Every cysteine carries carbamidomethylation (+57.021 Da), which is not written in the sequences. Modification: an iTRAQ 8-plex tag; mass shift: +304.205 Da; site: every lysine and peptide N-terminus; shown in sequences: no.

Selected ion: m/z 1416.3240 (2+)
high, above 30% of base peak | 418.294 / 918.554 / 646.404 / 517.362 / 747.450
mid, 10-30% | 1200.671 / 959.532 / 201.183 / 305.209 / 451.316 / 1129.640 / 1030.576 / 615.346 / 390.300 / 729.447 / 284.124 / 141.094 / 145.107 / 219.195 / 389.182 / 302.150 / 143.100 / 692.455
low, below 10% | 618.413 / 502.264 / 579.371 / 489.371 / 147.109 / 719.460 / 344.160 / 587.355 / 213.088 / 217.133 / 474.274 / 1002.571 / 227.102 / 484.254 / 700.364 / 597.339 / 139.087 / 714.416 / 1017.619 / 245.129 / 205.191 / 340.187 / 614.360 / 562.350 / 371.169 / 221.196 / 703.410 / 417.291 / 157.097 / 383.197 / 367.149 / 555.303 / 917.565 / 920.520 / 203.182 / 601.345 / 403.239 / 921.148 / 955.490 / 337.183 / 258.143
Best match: LVETPDAVAPFGSLLVPELQK
Assignment confidence: firm
Alternative assignments: none
Chemical formula: C117[13C]14H215N29[15N]2O37 | Calculated mass: 2830.6306 Da | Error: +1.0 ppm | Intensity explained: 75% | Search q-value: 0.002 | Protein match: TOG domain-containing protein (PHATRDRAFT_44942, B7FW69) | Residues: 415-435 | Neutral mass: 2830.633 Da | Order not fixed by the main ion series: P5-D6, P10-L15, P17-E18
Assignments: 213.088 (internal PD), 217.133 (internal PF-CO), 227.102 (internal PE), 245.129 (internal PF), 258.143 (internal GSL), 284.124 (internal PDA), 302.150 (internal PFG), 305.209 (tag ion), 340.187 (internal PEL), 389.182 (internal PFGS), 390.300 (a(1)), 418.294 (b(1)), 451.316 (y(1)), 489.371 (a(2)), 502.264 (internal PFGSL), 517.362 (b(2)), 562.350 (y(2)-NH3), 579.371 (y(2)), 615.346 (internal PFGSLL), 618.413 (a(3)), 646.404 (b(3)), 692.455 (y(3)), 719.460 (a(4)), 729.447 (b(4)-H2O), 747.450 (b(4)), 918.554 (y(5)), 959.532 (b(6)), 1002.571 (a(7)), 1017.619 (y(6)), 1030.576 (b(7)), 1129.640 (b(8)), 1200.671 (b(9))

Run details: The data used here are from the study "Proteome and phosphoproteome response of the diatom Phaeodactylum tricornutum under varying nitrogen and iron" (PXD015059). Material from Phaeodactylum tricornutum was analysed. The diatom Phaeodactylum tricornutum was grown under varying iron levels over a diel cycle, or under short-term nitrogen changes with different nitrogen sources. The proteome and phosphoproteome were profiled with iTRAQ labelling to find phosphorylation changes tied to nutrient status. Proteins were digested with trypsin. MS used: LTQ Orbitrap Velos.